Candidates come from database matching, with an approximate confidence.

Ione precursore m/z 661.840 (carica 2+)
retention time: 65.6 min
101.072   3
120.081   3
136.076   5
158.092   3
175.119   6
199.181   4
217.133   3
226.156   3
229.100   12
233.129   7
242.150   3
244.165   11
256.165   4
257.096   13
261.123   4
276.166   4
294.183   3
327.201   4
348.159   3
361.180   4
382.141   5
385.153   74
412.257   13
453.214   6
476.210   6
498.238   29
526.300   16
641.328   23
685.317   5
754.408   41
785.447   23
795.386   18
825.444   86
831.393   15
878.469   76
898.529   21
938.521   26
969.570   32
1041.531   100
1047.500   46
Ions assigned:
y2 +PK: 244.165
y4 +PA: 412.257
y5 +N: 526.300
y6 +D: 641.328
y7 +I: 754.408
y8 +A: 825.444
y9 +L: 938.521
b2 +C[Pyro-carbamidomethyl]I: 257.096
b3 +Q: 385.153
b4 +L: 498.238
y2-H2O: 226.156
a2: 229.100
int IQ: 242.150
Imm-Q: 101.072
Best hit: C[Pyro-carbamidomethyl]IQLAIDNPAPK
Match confidence: medium, 75%
Competing matches: anything else, very low, 25%
Precursor neutral mass: 1321.665 Da

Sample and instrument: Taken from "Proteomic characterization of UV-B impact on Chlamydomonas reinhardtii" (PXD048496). Species: Chlamydomonas reinhardtii. Conditions of this sample: material: cells, membrane-enriched pellet; treatment: UV-B; time: 16 h; medium: High Salt Medium. Protease for the digest: trypsin. Acquired on Q Exactive HF.